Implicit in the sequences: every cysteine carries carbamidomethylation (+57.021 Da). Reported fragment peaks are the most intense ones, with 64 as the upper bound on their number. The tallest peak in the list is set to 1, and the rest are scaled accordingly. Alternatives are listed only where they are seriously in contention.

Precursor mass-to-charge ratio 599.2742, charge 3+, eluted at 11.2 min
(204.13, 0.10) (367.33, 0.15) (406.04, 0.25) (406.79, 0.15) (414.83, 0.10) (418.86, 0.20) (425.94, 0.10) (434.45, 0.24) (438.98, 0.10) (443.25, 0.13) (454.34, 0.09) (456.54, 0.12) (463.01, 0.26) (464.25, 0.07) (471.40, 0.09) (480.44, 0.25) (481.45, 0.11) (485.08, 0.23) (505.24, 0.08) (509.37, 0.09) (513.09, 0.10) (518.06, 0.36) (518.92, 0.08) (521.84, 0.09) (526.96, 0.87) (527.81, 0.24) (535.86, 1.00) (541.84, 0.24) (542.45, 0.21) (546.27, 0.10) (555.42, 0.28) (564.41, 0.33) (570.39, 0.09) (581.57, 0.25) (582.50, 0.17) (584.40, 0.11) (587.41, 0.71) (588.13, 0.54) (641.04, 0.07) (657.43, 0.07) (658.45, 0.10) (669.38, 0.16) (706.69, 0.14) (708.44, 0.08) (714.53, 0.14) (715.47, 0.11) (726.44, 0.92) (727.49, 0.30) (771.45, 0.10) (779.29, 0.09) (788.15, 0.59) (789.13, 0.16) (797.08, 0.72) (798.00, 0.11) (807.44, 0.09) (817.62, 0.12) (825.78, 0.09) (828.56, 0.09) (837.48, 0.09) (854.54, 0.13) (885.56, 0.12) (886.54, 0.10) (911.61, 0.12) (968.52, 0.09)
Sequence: GNR[+14.0157]GSGGGGGGGGQGSTNYGK
ID confidence: confident, 99%
PTMs: methylation on R3
Chemical formula: C69H110N28O29
Theoretical neutral mass: 1794.7993 Da
Precursor mass error: +0.8 ppm
Intensity explained: 53%
Cleavages seen: 12 of 20
Species: Homo sapiens
Fragment matches:
204.13,y_2
367.33,y_3
669.38,y_6
726.44,y_7
854.54,y_8
911.61,y_9
968.52,y_10
485.08,y_10++
541.84,y_12++
570.39,y_13++
657.43,b_8
714.53,b_9
771.45,b_10
828.56,b_11
414.83,b_11++
885.56,b_12
443.25,b_12++
535.86,b_14++
564.41,b_15++
658.45,b_17++
797.08,b_19++
825.78,b_20++
708.44,y_7-H2O
837.48,y_8-NH3
526.96,b_14-H2O++
788.15,b_19-H2O++
727.49,y_7 M+1

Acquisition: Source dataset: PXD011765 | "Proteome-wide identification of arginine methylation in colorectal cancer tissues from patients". Organism of origin: Homo sapiens. Experimental condition: material: colon tumour tissue, pooled from 10 patients; clinical group: colorectal cancer stage II and III. Digestion: trypsin. Instrument = LTQ Orbitrap Velos; fragmentation = CID. Expect fragment mass errors of up to 0.5 m/z.